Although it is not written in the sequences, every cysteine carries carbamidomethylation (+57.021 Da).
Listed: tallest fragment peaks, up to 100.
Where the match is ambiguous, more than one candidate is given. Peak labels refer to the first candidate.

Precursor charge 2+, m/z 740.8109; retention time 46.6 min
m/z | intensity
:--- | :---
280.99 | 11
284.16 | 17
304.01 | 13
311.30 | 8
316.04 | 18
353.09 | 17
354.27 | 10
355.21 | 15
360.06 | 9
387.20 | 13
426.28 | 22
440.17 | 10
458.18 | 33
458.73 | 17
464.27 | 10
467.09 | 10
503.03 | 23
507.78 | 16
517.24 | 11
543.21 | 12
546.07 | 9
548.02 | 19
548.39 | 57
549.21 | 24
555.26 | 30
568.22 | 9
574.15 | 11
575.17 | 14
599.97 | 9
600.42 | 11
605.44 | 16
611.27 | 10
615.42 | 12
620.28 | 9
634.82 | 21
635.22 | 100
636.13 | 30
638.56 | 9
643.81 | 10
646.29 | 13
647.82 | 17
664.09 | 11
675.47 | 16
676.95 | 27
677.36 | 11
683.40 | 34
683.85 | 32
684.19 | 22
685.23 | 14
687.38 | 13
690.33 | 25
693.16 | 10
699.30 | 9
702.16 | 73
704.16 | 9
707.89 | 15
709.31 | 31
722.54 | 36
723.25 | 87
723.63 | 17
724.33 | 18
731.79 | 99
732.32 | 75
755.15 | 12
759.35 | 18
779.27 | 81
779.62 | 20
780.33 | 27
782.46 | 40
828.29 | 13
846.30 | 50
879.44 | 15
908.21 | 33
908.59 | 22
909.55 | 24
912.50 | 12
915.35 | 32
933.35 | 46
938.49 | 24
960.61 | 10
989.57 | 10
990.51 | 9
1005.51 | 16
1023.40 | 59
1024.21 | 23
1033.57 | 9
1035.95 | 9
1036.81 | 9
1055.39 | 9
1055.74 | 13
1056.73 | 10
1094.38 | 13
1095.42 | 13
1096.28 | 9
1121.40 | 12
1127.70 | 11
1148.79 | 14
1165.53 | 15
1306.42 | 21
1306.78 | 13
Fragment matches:
ion	m/z
y2	304.01
y4	548.39
y5	635.22
y6	722.54
y7	779.27
y8	908.21
y9	1023.40
y10	1094.38
y11	1165.53
b3	316.04
b4	387.20
b5	458.18
b7	702.16
b8	759.35
b9	846.30
b10	933.35
b13	1306.42
b5-H2O	440.17
b6-H2O	555.26
b9-H2O	828.29
b10-H2O	915.35
parent-H2O++	731.79
y4 M+1	549.21
y5 M+1	636.13
y9 M+1	1024.21
Top candidate: ADEAADEGSSPFER 0.99
Mods: none | Calculated monoisotopic mass: 1479.6114 Da | Bonds covered: 10 of 13 | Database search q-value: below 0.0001 | Taxon: Prymnesium parvum

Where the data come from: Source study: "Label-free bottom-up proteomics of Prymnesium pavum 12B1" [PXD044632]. Biological source: Prymnesium parvum. Sample conditions: strain: 12B1; material: lyophilized cell pellet; extract: tryptic peptides (urea/SDS lysate). Digested with trypsin. The measurements used Orbitrap Fusion as the mass spectrometer and CID for fragmentation. Fragment masses are of low resolution, good to about 0.5 m/z.